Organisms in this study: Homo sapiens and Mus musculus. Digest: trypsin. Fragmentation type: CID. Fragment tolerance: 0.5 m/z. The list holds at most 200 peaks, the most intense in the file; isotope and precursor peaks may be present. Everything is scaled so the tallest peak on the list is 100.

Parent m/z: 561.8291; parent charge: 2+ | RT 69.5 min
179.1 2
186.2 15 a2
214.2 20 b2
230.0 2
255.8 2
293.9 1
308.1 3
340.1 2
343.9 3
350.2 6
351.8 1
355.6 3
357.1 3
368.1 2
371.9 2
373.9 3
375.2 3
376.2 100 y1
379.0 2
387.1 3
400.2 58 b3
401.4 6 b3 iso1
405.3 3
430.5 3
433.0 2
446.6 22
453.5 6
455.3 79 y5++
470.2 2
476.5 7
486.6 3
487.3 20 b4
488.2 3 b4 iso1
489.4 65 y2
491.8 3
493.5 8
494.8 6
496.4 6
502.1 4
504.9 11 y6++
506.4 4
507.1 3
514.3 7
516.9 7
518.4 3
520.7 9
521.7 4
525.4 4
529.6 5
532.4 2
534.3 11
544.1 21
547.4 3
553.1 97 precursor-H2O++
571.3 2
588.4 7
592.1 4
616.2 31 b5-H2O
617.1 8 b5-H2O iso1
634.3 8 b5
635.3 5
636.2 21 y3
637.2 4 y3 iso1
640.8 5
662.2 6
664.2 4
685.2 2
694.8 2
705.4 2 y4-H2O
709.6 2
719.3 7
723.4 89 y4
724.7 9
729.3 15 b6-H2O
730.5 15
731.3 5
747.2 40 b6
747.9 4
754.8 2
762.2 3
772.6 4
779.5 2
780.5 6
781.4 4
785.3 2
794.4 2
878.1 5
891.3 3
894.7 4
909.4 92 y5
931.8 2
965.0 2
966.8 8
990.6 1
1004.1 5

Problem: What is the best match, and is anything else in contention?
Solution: NVWSFLK[+229.1629] [99%]

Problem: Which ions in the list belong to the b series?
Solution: b2, b3, b4, b5 and b6.

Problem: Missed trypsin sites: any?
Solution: None.

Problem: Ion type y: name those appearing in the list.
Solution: y1, y2, y3, y4, y5 and y6.

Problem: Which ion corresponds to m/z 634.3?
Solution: mz=634.3; ion=b5; description=the first 5 residues (NVWSF), charge 1+